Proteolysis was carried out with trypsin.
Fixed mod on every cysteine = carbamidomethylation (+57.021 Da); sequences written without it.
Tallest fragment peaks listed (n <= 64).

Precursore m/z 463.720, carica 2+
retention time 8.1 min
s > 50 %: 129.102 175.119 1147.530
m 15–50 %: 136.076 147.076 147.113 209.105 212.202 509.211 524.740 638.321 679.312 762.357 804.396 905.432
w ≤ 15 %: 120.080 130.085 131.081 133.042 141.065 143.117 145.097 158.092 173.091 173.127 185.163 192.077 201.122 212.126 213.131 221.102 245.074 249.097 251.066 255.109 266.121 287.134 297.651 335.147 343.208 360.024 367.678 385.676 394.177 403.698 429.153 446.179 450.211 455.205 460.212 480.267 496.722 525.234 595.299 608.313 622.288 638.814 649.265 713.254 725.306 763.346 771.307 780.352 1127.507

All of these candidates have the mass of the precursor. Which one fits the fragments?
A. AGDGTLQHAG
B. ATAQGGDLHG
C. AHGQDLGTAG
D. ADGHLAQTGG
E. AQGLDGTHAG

C fits best.

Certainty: 0.99
Marked peaks: y2 = 147.076, b2 = 209.105, b5 2+ = 255.109, b3 = 266.121, y4-H2O = 287.134, b4 = 394.177, prec-NH3 2+ = 455.205, b5 = 509.211, b6 = 622.288, b7 = 679.312, b8-H2O = 762.357, b8-NH3 = 763.346, b8 = 780.352